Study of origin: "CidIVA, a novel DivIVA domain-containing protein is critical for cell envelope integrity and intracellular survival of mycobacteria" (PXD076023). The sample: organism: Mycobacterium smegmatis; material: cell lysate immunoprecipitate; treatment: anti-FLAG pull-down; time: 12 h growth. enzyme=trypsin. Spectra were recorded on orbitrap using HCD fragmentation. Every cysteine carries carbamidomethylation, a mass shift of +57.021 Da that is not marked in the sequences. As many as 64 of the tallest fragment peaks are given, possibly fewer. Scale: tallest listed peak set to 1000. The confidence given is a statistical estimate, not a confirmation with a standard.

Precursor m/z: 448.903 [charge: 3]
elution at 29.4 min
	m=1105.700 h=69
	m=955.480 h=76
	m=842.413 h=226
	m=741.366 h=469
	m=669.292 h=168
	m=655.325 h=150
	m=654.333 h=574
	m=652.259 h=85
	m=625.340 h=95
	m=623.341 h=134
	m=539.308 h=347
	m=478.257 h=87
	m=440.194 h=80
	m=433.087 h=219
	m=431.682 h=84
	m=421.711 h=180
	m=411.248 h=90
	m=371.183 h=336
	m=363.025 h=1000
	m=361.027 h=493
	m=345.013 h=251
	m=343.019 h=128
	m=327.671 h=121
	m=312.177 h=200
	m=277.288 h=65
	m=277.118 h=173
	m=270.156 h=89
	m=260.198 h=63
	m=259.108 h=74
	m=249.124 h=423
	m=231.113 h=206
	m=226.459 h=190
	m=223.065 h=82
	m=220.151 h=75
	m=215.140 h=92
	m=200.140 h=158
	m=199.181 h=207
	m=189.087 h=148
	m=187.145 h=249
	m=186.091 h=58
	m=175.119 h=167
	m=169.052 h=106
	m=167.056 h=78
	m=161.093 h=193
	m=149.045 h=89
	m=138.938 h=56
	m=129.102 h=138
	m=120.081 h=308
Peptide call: EFLLTSN[Deamidated]GAVHR
How sure: 99%
Formula: C59H93N17O19; Calculated mass: 1343.6834 Da; Bonds covered: 9 of 11; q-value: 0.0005
Assigned peaks:
	m=1105.700 h=69 "?"
	m=955.480 h=76 "?"
	m=842.413 h=226 "y8"
	m=741.366 h=469 "y7"
	m=669.292 h=168 "?"
	m=655.325 h=150 "?"
	m=654.333 h=574 "y6"
	m=652.259 h=85 "?"
	m=625.340 h=95 "?"
	m=623.341 h=134 "?"
	m=539.308 h=347 "y5"
	m=478.257 h=87 "y9^2"
	m=440.194 h=80 "?"
	m=433.087 h=219 "?"
	m=431.682 h=84 "?"
	m=421.711 h=180 "y8^2"
	m=411.248 h=90 "y3"
	m=371.183 h=336 "y7^2"
	m=363.025 h=1000 "?"
	m=361.027 h=493 "?"
	m=345.013 h=251 "?"
	m=343.019 h=128 "?"
	m=327.671 h=121 "y6^2"
	m=312.177 h=200 "y2"
	m=277.288 h=65 "?"
	m=277.118 h=173 "b2"
	m=270.156 h=89 "y5^2"
	m=260.198 h=63 "?"
	m=259.108 h=74 "b2-H2O"
	m=249.124 h=423 "a2"
	m=231.113 h=206 "?"
	m=226.459 h=190 "?"
	m=223.065 h=82 "?"
	m=220.151 h=75 "?"
	m=215.140 h=92 "int LT"
	m=200.140 h=158 "?"
	m=199.181 h=207 "?"
	m=189.087 h=148 "int TS"
	m=187.145 h=249 "int LT-CO"
	m=186.091 h=58 "?"
	m=175.119 h=167 "y1"
	m=169.052 h=106 "?"
	m=167.056 h=78 "?"
	m=161.093 h=193 "int TS-CO"
	m=149.045 h=89 "?"
	m=138.938 h=56 "?"
	m=129.102 h=138 "?"
	m=120.081 h=308 "immonium F"